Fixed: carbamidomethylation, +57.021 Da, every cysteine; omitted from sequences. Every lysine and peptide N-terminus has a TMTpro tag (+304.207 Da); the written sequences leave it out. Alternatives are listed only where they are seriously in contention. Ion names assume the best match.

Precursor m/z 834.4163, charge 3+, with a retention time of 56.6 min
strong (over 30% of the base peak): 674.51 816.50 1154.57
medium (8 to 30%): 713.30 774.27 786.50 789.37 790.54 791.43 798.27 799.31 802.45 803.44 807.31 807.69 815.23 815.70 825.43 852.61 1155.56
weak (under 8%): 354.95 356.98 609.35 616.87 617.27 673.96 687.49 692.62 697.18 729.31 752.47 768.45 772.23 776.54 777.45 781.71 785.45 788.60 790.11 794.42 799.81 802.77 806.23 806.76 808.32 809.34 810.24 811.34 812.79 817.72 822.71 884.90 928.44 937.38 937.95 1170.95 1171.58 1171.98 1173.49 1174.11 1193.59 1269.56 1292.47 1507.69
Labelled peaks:
  928.44 y9
  1154.57 y11 +PE
  1269.56 y12 +D
  884.90 y16++
  616.87 b8++
  674.51 b9++ +D
  774.27 y8-NH3
  1155.56 y11 isotope
Call: EAVELRDDDPEHFGGQGVAR
ID confidence: 90%
Modified residues: only the fixed ones | Molecular formula: C100[13C]7H166N30[15N]2O37 | Precursor error: +0.1 ppm | Share of listed intensity explained: 23% | Bond coverage: 4 of 19 | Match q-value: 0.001 | Organism: Streptomyces formicae | Precursor neutral mass: 2500.227 Da

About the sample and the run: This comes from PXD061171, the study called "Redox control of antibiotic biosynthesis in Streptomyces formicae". The sample material stems from Streptomyces formicae. Sample details: material: whole-cell biomass; medium: SFM agar; time: 5 days growth. Enzyme used for proteolysis: trypsin. MS instrument: Orbitrap Eclipse | fragmentation: CID. Expect fragment mass errors of up to 0.5 m/z.